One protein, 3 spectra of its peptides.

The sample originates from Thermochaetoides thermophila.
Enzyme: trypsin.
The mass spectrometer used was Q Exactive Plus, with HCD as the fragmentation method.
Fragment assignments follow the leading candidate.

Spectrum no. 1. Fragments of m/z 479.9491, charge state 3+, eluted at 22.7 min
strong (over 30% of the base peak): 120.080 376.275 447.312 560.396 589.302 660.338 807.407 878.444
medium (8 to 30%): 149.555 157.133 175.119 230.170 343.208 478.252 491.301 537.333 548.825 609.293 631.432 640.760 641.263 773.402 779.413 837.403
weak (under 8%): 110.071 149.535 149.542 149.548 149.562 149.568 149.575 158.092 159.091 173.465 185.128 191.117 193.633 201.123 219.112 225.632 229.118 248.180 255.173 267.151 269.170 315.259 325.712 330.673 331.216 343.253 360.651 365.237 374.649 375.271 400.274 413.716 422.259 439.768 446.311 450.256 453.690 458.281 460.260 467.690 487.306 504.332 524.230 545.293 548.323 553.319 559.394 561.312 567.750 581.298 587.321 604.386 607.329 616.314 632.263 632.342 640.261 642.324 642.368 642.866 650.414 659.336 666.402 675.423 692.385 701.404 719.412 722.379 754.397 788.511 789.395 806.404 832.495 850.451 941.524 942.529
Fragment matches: 447.312 (y2); 660.338 (b4); 376.275 (y1); 120.080 (F immonium); 807.407 (b5); 878.444 (b6); 560.396 (y3); 589.302 (b3); 230.170 (whole tag); 631.432 (y4); 779.413 (a5); 157.133 (internal-AL-CO); 632.342 (a4); 460.260 (b2); 850.451 (a6); 185.128 (internal-AL); 561.312 (a3); 219.112 (internal-AF); 191.117 (internal-AF-CO); 331.216 (b1); 642.324 (b4-H2O); 789.395 (b5-H2O)
Suggested sequence: [TMT6plex]-TEEAFALAK[TMT6plex]
Reliability: very high, 99%

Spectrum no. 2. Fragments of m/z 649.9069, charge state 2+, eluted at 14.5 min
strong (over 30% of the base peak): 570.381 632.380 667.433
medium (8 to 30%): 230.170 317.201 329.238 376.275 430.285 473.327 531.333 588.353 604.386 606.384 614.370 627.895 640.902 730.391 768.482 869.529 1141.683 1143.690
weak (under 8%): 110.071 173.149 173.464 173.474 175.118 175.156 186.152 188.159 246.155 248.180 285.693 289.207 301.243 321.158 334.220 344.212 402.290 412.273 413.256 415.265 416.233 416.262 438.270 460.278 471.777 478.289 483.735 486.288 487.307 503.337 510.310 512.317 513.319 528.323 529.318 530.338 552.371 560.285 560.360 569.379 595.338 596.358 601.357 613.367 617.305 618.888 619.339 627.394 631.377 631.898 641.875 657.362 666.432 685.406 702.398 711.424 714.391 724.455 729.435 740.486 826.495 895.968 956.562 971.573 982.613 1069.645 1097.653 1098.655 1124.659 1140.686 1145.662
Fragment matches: 667.433 (y4); 632.380 (b4); 570.381 (y3); 230.170 (whole tag); 531.333 (b3); 473.327 (y2); 430.285 (b2); 614.370 (b4-H2O); 376.275 (y1); 317.201 (b1); 768.482 (y5); 640.902 (parent-H2O++); 604.386 (a4); 869.529 (y6); 513.319 (b3-H2O); 402.290 (a2); 982.613 (y7); 334.220 (y4++); 289.207 (a1); 503.337 (a3); 711.424 (b5-H2O); 552.371 (y3-H2O); 412.273 (b2-H2O); 729.435 (b5)
Suggested sequence: [TMT6plex]-SLTTPPPK[TMT6plex]
Reliability: very high, 99%

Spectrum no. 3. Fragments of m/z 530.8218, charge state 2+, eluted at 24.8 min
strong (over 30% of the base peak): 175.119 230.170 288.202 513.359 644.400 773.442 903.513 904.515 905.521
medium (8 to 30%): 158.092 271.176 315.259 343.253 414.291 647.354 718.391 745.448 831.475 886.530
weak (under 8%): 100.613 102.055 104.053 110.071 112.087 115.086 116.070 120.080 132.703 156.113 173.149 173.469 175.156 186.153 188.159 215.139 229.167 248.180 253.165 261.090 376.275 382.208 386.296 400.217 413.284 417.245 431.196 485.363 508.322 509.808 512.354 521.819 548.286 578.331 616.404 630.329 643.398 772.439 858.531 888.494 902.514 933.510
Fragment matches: 773.442 (b5); 288.202 (y2); 644.400 (b4); 175.119 (y1); 513.359 (b3); 230.170 (whole tag); 718.391 (y6); 414.291 (b2); 343.253 (b1); 745.448 (a5); 271.176 (y2-NH3); 315.259 (a1); 886.530 (b6); 158.092 (y1-NH3); 647.354 (y5); 548.286 (y4); 521.819 (parent-H2O++); 104.053 (M immonium); 261.090 (internal-ME); 485.363 (a3); 112.087 (R-NH3 immonium); 858.531 (a6); 102.055 (E immonium); 616.404 (a4); 386.296 (a2); 417.245 (y3); 400.217 (y3-NH3); 431.196 (internal-AVME); 630.329 (y5-NH3)
Suggested sequence: [TMT6plex]-LAVMELR
Reliability: very high, 99%

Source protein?
N-terminal acetyltransferase-like protein (CTHT_0031530, G0S4M4, Chaetomium thermophilum).

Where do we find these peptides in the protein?
TEEAFALAK (59-67), SLTTPPPK (174-181), LAVMELR (221-227).

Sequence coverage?
Out of 744 residues, 24; that is 3%.